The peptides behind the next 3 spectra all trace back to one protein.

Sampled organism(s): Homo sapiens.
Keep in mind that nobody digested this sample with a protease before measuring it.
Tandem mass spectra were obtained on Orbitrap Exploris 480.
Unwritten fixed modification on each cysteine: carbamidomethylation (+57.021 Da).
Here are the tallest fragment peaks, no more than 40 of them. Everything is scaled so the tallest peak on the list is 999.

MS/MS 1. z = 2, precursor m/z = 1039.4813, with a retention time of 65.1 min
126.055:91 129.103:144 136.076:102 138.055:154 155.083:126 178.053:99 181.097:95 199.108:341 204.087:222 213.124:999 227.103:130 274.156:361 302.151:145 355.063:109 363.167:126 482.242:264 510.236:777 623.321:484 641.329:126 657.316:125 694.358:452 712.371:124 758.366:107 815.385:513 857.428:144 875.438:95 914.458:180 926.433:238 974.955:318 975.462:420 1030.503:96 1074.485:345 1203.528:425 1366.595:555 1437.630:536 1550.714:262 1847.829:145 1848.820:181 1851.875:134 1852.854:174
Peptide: EPPGFLAYECVGTCRQPP (prob. 99%)
Fragment ions: 213.124 = y2 | 657.316 = y5 | 758.366 = y6 | 815.385 = y7 | 914.458 = y8 | 1074.485 = y9 | 1203.528 = y10 | 1366.595 = y11 | 1437.630 = y12 | 1550.714 = y13 | 1851.875 = y16 | 926.433 = y16^2 | 974.955 = y17^2 | 227.103 = b2 | 641.329 = b6 | 712.371 = b7 | 875.438 = b8 | 363.167 = b4-H2O | 510.236 = b5-H2O | 623.321 = b6-H2O | 694.358 = b7-H2O | 857.428 = b8-H2O | 1847.829 = b16-H2O | 1848.820 = b16-NH3 | 199.108 = a2 | 155.083 = int. PG | 302.151 = int. PGF | 136.076 = Imm-Y | 975.462 = y17^2 isotope

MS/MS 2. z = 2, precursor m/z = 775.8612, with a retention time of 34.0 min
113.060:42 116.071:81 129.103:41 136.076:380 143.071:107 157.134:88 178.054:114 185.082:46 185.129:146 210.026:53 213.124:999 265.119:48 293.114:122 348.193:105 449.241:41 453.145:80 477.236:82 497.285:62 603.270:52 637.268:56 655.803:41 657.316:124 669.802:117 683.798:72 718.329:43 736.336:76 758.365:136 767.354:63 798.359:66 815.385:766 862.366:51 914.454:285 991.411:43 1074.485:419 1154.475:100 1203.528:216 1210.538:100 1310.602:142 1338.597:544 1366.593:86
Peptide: LAYECVGTCRQPP (prob. 99%)
Fragment ions: 116.071 = y1 | 213.124 = y2 | 497.285 = y4 | 657.316 = y5 | 758.365 = y6 | 815.385 = y7 | 914.454 = y8 | 1074.485 = y9 | 1203.528 = y10 | 1366.593 = y11 | 683.798 = y11^2 | 185.129 = b2 | 348.193 = b3 | 477.236 = b4 | 637.268 = b5 | 736.336 = b6 | 1210.538 = b10 | 1338.597 = b11 | 669.802 = b11^2 | 718.329 = b12^2 | 798.359 = y7-NH3 | 157.134 = a2 | 449.241 = a4 | 1310.602 = a11 | 767.354 = parent-NH3^2 | 265.119 = int. YE-CO | 293.114 = int. YE | 453.145 = int. YEC | 136.076 = Imm-Y

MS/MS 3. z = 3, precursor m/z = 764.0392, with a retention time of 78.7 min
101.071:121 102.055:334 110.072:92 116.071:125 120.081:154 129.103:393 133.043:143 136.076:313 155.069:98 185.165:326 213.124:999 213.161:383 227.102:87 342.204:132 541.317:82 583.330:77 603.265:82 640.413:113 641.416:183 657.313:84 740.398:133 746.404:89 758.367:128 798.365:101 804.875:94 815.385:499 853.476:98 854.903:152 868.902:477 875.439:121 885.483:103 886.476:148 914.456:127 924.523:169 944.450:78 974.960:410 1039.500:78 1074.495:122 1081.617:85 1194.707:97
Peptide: VLEPPGFLAYECVGTCRQPP (prob. 99%)
Fragment ions: 116.071 = y1 | 213.124 = y2 | 657.313 = y5 | 758.367 = y6 | 815.385 = y7 | 914.456 = y8 | 1074.495 = y9 | 974.960 = y17^2 | 213.161 = b2 | 342.204 = b3 | 740.398 = b7 | 924.523 = b9 | 1039.500 = b18^2 | 798.365 = y7-NH3 | 868.902 = y15-H2O^2 | 185.165 = a2 | 227.102 = int. EP | 583.330 = int. PPGFLA | 101.071 = Imm-Q | 102.055 = Imm-E | 120.081 = Imm-F | 133.043 = Imm-C(cam) | 136.076 = Imm-Y

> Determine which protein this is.
Left-right determination factor 1 (LEFTY1, O75610).

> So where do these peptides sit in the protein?
VLEPPGFLAYECVGTCRQPP (282-301), EPPGFLAYECVGTCRQPP (284-301), LAYECVGTCRQPP (289-301).

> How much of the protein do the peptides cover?
20 of the 366 residues, or 5%.